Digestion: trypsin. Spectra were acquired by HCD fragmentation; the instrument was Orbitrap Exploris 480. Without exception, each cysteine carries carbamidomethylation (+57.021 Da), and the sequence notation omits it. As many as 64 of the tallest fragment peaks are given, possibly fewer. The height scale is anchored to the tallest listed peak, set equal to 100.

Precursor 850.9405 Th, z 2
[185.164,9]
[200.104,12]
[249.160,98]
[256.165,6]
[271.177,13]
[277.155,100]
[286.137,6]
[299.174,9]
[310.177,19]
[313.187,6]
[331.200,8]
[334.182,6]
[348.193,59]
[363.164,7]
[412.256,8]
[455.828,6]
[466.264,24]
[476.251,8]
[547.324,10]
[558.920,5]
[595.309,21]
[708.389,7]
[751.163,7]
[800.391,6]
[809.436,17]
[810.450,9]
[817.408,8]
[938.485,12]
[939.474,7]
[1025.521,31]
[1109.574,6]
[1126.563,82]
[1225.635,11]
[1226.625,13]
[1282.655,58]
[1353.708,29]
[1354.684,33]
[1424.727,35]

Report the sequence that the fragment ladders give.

In neutral form, the 2+ precursor at m/z 850.9405 has a mass of 1699.866 Da.

Beginning at water plus a proton (19.018), read the y ions from the C-terminus:
y2 310.177: +291.159 = possibly K + Y
y? 466.264: +156.087 = possibly R, or G + V
y? 595.309: +129.045 = E
y? 708.389: +113.080 = L/I
y? 809.436: +101.047 = T
y? 938.485: +129.049 = E
y? 1025.521: +87.036 = S
y? 1126.563: +101.042 = T
y? 1225.635: +99.072 = V
y? 1282.655: +57.020 = G
y? 1424.727: +142.072 = possibly A + A
The gap from the last y ion to the whole peptide (MH+) is 276.15, which corresponds to possibly L/I + Y

b ions, from the N-terminus, starting at a proton (1.007):
b2 277.155: +276.148 = possibly L/I + Y
b3 348.193: +71.038 = A
b? 476.251: +128.058 = possibly Q, or A + G

Across the two ladders, b 348.193 to the complement of y 1282.655: 71.03 = A

Result: <gap 276.148>AAGVTSETLE<gap 156.087><gap 291.159>, incomplete where a mass is shown. Any L could be I.

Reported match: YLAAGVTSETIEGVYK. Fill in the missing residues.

YL accounts for the 276.148 gap (calc. 276.147).
GV accounts for the 156.087 gap (calc. 156.090).
YK accounts for the 291.159 gap (calc. 291.158).
Calculated mass 1699.867 Da; observed 1699.866 Da.

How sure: high, 99%
Interpreted peaks: 200.104: internal AAG; 249.160: a2; 256.165: internal LAA; 277.155: b2; 299.174: internal AAGV; 310.177: y2; 313.187: internal LAAG; 348.193: b3; 466.264: y4; 476.251: b5; 595.309: y5; 708.389: y6; 809.436: y7; 938.485: y8; 1025.521: y9; 1126.563: y10; 1225.635: y11; 1282.655: y12; 1424.727: y14